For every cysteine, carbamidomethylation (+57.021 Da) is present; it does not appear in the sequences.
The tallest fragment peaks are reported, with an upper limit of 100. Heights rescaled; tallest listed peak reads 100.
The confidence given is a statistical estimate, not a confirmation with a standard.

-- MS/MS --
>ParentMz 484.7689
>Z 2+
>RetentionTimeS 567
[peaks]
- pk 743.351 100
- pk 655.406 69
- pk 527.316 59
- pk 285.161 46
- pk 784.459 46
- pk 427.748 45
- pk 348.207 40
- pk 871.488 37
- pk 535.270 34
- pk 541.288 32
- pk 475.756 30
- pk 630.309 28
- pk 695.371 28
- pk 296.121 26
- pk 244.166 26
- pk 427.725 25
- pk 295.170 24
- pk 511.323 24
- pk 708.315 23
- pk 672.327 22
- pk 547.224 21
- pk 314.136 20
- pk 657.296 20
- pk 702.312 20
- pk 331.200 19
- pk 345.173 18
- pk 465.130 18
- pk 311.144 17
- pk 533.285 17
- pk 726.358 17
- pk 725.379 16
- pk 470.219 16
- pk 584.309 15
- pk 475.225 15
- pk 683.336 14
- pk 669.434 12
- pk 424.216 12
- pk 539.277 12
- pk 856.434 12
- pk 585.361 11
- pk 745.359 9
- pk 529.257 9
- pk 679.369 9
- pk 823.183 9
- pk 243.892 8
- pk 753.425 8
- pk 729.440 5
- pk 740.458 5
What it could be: {"PSEKPVSPK": "99%"}
Chemical formula: C43H73N11O14 | Calculated mass: 967.5338 Da | Bond coverage: 7 of 8 | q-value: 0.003 | From protein: Rho guanine nucleotide exchange factor 7 (Arhgef7, O55043) | Position in protein: 65-73 | Species: Rattus norvegicus | Observed mass: 967.523 Da | Residues the ladder does not order: P8-K9
Peak assignments: y2 (244.166), b3-18 (296.121), b3 (314.136), y3 (331.200), b4-18 (424.216), y5 (527.316), b5 (539.277), y6 (655.406), b7 (725.379), y7 (784.459), y8 (871.488)

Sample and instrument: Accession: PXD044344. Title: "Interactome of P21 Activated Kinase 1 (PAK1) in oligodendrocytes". The origin of the sample is Rattus norvegicus. Recorded for this sample: material: primary oligodendrocyte culture cells; treatment: anti-PAK1 immunoprecipitation; time: 4 days in vitro; extract: PAK1 immunoprecipitate, in-gel trypsin digest. The peptides come from proteins digested with trypsin. The spectra were recorded on timsTOF Pro.